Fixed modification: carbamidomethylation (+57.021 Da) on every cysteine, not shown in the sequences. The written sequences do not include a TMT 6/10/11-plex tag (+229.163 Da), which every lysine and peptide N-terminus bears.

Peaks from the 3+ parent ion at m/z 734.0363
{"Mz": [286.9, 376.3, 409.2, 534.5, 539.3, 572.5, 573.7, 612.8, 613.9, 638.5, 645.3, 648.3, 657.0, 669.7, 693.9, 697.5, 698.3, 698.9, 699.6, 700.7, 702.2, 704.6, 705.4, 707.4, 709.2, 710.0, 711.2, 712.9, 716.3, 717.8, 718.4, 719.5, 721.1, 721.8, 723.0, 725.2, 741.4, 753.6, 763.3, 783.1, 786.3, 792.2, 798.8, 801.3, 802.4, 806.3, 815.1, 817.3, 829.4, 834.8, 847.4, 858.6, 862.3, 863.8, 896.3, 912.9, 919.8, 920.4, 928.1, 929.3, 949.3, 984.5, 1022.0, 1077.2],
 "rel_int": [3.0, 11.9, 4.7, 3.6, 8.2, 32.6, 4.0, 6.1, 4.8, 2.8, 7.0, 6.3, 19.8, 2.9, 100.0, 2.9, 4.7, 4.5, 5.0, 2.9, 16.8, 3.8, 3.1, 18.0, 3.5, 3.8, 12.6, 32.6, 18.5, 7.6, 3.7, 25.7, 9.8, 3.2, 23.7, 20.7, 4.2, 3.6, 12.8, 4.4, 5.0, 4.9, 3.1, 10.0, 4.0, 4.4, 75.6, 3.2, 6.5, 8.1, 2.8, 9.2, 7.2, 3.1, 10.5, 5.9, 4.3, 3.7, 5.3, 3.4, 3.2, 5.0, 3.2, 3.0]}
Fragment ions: 376.3 = y1 +K, 572.5 = y3 +PV, 719.5 = y4 +F, 847.4 = y5 +Q, 862.3 = b5, 539.3 = b7 2+ +SQ, 815.1 = b11 2+
Best candidate: MNNCLSQM[Oxidation]EQFPVK (90%)
Mods: oxidation on M8 | Molecular formula: C88[13C]8H156N22[15N]2O28S3 | Monoisotopic mass: 2199.0892 Da | Mass error: -1.0 ppm | Share of listed intensity explained: 25% | Cleavages seen: 6 of 13 | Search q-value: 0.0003 | Source protein: E3 ubiquitin-protein ligase TRIP12 (TRIP12, Q14669) | Observed mass: 2199.087 Da | Order not shown by the fragments: M1-L5, S6-Q7, M8-E9, P12-V13

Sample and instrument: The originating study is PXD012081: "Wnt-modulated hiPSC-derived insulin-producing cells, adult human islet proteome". Sampled organism(s): Homo sapiens. Recorded for this sample: run type: fraction series; material: hiPSC-derived pancreatic endocrine cells and adult pancreatic islets (mixed in TMT pool); extract: basic pH reversed-phase peptide fraction. The digestion used trypsin. Measured on Orbitrap Fusion (CID). Fragments were measured at unit resolution, so match them within 0.5 m/z.